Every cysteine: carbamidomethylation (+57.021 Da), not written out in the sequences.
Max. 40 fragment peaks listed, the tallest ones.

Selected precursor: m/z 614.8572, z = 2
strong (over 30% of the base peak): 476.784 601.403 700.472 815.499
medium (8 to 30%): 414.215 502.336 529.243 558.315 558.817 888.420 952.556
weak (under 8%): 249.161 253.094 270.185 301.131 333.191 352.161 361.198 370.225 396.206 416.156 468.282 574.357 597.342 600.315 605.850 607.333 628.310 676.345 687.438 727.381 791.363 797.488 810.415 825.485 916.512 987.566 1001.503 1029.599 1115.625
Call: LYHDVVTILR, probability 0.65; else LYHDVVTIIR, probability 0.35
Measured neutral mass: 1227.700 Da
Assigned peaks for the first candidate:
249.161: a2
253.094: internal HD
301.131: internal YH
352.161: internal HDV
396.206: b3-18
414.215: b3
416.156: internal YHD
476.784: y8^2
502.336: y4
529.243: b4
558.315: y9^2
558.817: y9^2+i
600.315: a5
601.403: y5
605.850: parent-18^2
628.310: b5
700.472: y6
727.381: b6
797.488: y7-18
810.415: b7-18
815.499: y7
952.556: y8
1115.625: y9

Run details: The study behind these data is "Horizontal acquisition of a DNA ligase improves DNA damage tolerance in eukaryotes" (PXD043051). Sample origin: Adineta vaga. Experimental condition: material: whole animal soluble protein extract. The sample was digested using trypsin. Mass spectrometer used: timsTOF Pro.